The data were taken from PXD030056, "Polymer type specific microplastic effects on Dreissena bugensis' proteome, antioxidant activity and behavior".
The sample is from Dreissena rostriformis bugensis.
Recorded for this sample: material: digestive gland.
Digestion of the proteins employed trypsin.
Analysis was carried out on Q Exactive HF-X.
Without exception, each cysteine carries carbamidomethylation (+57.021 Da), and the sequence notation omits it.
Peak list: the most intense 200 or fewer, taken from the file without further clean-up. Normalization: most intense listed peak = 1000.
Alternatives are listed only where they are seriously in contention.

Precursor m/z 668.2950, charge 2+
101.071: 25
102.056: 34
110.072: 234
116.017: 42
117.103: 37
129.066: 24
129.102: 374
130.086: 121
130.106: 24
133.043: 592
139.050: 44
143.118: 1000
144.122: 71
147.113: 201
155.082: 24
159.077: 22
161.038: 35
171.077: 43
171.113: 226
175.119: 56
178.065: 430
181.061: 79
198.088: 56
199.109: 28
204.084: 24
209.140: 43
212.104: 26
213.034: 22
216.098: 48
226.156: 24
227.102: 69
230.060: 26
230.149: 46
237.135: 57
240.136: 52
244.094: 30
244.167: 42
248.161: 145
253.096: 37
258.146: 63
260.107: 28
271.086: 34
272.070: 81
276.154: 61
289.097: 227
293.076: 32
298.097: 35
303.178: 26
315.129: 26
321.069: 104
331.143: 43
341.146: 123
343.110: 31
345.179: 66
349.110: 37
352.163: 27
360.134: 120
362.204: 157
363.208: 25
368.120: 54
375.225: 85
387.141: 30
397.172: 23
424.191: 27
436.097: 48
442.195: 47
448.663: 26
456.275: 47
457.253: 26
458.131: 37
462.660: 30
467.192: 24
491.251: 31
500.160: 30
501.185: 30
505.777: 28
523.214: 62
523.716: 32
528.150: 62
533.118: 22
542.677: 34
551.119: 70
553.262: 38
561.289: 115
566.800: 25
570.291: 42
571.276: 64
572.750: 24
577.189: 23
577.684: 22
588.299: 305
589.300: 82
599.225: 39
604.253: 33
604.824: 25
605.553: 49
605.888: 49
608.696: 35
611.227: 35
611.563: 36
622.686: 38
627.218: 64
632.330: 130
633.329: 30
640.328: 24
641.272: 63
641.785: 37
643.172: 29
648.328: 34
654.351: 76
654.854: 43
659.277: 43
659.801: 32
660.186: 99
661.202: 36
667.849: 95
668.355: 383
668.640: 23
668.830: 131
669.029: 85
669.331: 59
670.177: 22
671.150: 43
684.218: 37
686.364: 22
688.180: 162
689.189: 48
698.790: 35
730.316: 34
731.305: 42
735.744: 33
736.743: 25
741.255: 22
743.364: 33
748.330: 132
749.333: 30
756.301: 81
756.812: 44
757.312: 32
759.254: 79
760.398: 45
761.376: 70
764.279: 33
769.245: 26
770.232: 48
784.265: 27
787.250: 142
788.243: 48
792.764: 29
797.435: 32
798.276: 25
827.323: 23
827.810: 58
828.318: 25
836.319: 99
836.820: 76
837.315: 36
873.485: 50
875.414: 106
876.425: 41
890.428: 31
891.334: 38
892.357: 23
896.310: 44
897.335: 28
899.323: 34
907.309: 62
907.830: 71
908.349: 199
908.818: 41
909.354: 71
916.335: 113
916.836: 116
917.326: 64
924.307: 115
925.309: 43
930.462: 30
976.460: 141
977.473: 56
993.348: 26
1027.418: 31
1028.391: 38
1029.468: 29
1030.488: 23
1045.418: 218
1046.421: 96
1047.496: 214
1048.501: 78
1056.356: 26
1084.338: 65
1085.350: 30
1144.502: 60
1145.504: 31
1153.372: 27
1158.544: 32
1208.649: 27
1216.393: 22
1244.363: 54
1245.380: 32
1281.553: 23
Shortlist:
* CQATNEAGEVEK [99%]
Modifications: only the fixed ones
Chemical formula: C52H86N16O23S
Calculated monoisotopic mass: 1334.5772 Da
Precursor error: -1.3 ppm
Backbone bonds with an ion: 9 of 11
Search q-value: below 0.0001
Protein: Ig-like domain-containing protein (DPMN_144864, A0A9D4F2V6)
Residues: 471-482
Precursor neutral mass: 1334.575 Da
Labelled peaks: 133.043 a1, 129.102 y1-18, 289.097 b2, 1047.496 y10, 147.113 y1, 976.460 y9, 632.330 y6, 130.086 y1-17, 360.134 b3, 561.289 y5, 875.414 y8, 375.225 y3, 272.070 b2-17, 1048.501 y10 isotope, 761.376 y7, 258.146 y2-18, 276.154 y2, 876.425 y8 isotope, 102.056 E immonium, 271.086 b2-18, 743.364 y7-18, 343.110 b3-17, 633.329 y6 isotope, 315.129 internal NEA, 101.071 Q immonium, 130.106 y1-18 isotope
Further peaks fit a co-eluting peptide: AVCCDDHVHCCPENTK (3+), giving 171.113 b2, 248.161 y2, 331.143 b3, 362.204 y3, 491.251 y4, 588.299 y5, 748.330 y6, 1045.418 y8, 1281.553 y10